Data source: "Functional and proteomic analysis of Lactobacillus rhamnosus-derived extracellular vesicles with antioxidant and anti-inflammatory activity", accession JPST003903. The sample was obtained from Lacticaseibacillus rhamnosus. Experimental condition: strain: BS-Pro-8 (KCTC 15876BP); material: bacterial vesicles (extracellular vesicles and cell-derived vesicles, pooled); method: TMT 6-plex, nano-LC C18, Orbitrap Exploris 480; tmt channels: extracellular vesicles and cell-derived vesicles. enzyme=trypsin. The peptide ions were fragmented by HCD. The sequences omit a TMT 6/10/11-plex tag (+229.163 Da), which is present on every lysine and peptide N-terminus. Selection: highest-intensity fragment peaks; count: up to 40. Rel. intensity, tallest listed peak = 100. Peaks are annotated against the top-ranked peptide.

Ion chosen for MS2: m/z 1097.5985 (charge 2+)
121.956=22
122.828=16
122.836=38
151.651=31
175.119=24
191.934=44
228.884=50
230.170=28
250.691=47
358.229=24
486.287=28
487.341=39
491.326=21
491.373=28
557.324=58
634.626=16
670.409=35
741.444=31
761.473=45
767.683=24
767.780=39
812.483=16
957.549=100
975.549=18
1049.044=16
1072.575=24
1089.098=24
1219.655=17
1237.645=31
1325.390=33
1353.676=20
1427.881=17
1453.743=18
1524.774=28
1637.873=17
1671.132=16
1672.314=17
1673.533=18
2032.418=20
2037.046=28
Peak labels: 175.119 -> y1 | 230.170 -> cleaved tag | 358.229 -> b1 | 486.287 -> b2 | 557.324 -> b3 | 670.409 -> b4 | 741.444 -> b5 | 812.483 -> b6 | 957.549 -> y10 | 975.549 -> b7 | 1072.575 -> y11 | 1237.645 -> b9 | 1453.743 -> y14 | 1524.774 -> y15 | 1637.873 -> y16
Ranked matches: {"QQAIAAYFN[Deamidated]GIATGVGQVR": "99%"}
PTMs: deamidation on N9; Calculated monoisotopic mass: 2193.1745 Da; Error: +3.6 ppm; Bond coverage: 10 of 18; Measured neutral mass: 2193.182 Da; Order taken from the database: G10-V18